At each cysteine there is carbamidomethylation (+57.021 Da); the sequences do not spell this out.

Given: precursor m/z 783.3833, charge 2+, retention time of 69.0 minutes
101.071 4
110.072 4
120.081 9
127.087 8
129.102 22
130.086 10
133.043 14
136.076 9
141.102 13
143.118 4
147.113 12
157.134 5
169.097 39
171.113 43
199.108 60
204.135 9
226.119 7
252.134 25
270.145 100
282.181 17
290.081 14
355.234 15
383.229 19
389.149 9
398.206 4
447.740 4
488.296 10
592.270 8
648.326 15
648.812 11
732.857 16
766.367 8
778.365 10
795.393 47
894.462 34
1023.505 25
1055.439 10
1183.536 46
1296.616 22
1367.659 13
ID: TPALCEVFCRQGK
Probability: 0.99
Modified residues: only the fixed ones
Calculated monoisotopic mass: 1564.7490 Da
Precursor error: +1.9 ppm
Matched intensity: 92%
Bond coverage: 11 of 12
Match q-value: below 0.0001
Taxon: Mus musculus
Measured neutral mass: 1564.752 Da
Peak assignments: 147.113 is y1 +K; 204.135 is y2 +G; 488.296 is y4 +RQ; 648.326 is y5 +C; 795.393 is y6 +F; 894.462 is y7 +V; 1023.505 is y8 +E; 1183.536 is y9 +C; 592.270 is y9^2; 1296.616 is y10 +L; 648.812 is y10^2; 1367.659 is y11 +A; 732.857 is y12^2 +P; 199.108 is b2 +TP; 270.145 is b3 +A; 383.229 is b4 +L; 129.102 is y1-18; 130.086 is y1-17; 778.365 is y6-17; 252.134 is b3-18; 171.113 is a2; 355.234 is a4; 141.102 is PA-28 internal; 169.097 is PA internal; 282.181 is PAL internal; 290.081 is CE internal; 389.149 is CEV internal; 101.071 is immonium Q; 120.081 is immonium F; 133.043 is immonium C(cam)

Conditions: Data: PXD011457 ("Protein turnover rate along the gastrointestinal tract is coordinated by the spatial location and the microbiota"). Source organism: Mus musculus. Sample details: fraction: SAX fraction pH 11. The peptides result from digestion with trypsin. Precursors were fragmented using HCD.